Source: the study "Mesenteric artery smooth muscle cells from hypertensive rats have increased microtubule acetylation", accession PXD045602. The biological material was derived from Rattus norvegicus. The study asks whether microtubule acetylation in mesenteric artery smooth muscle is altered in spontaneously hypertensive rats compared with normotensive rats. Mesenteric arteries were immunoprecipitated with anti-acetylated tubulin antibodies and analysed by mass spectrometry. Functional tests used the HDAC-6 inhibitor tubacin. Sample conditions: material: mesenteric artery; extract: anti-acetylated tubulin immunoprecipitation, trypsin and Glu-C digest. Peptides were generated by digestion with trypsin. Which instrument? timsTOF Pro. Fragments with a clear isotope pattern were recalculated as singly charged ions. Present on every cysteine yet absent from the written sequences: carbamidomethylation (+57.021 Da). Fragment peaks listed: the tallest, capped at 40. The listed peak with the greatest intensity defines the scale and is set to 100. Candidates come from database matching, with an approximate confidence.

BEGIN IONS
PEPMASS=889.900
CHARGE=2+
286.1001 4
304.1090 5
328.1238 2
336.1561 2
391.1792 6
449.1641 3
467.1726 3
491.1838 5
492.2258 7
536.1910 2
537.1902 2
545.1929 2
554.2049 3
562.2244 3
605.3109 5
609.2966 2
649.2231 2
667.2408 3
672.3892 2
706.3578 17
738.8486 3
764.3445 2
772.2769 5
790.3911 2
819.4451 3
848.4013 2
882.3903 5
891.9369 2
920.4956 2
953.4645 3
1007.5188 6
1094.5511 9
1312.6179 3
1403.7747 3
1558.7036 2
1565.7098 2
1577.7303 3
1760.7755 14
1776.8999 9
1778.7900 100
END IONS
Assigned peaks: b3-H2O+ at 286.1001 | b3+ at 304.1090 | y3+ at 391.1792 | b4-H2O+ at 449.1641 | b4+ at 467.1726 | y4+ at 492.2258 | b5-H2O+ at 536.1910 | b5+ at 554.2049 | y5+ at 605.3109 | b6-H2O+ at 667.2408 | y6+ at 706.3578 | b7+ at 772.2769 | y7+ at 819.4451 | y8+ at 920.4956 | y9+ at 1007.5188 | y10+ at 1094.5511 | y12+ at 1312.6179 | precursor+ at 1778.7900
Sequences that fit: {"DSTYSMSSTLTLTKDE": "99%"}
PTMs: none
Elemental formula: C73H119N17O32S
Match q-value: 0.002